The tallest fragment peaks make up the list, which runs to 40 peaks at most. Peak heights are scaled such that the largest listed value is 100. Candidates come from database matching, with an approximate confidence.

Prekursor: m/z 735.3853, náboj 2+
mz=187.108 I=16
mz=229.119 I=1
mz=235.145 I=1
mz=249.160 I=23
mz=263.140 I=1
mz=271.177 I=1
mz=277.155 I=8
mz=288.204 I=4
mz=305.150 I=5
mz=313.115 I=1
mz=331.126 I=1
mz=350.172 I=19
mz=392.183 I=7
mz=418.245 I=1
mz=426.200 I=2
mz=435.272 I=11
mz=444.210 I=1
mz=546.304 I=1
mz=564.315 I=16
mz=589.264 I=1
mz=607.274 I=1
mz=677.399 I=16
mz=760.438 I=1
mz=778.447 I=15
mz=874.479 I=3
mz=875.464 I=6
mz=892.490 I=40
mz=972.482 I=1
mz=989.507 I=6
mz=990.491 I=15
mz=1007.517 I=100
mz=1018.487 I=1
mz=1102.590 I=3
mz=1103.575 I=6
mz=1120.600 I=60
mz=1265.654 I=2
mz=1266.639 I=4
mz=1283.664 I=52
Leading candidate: SVYLDNTIEFLR (confidence 0.99)
Molecular formula: C67H104N16O21 | Monoisotopic mass: 1468.7562 Da | Matched intensity: 97% | Bond coverage: 9 of 11 | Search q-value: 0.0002 | Protein match: Tyrosine-protein phosphatase CDC14 (CDC14, Q00684) | Organism: Saccharomyces cerevisiae
Identified fragments: 288.204 -> y2 | 435.272 -> y3 | 564.315 -> y4 | 677.399 -> y5 | 778.447 -> y6 | 892.490 -> y7 | 1007.517 -> y8 | 1120.600 -> y9 | 1283.664 -> y10 | 187.108 -> b2 | 350.172 -> b3 | 271.177 -> y2-NH3 | 418.245 -> y3-NH3 | 546.304 -> y4-H2O | 760.438 -> y6-H2O | 874.479 -> y7-H2O | 875.464 -> y7-NH3 | 989.507 -> y8-H2O | 990.491 -> y8-NH3 | 1102.590 -> y9-H2O | 1103.575 -> y9-NH3 | 1265.654 -> y10-H2O | 1266.639 -> y10-NH3 | 229.119 -> int. LD | 235.145 -> int. VY-CO | 249.160 -> int. YL-CO | 263.140 -> int. VY | 277.155 -> int. YL | 313.115 -> int. DNT-H2O | 331.126 -> int. DNT | 392.183 -> int. YLD | 444.210 -> int. LDNT

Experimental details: The sample analysed here came from Saccharomyces cerevisiae. Sample conditions: material: affinity pull-down eluate. The peptides result from digestion with trypsin. The experiment used Orbitrap Fusion Lumos as its mass spectrometer. Fragment m/z values are singly charged equivalents where a charge could be assigned, and as recorded otherwise.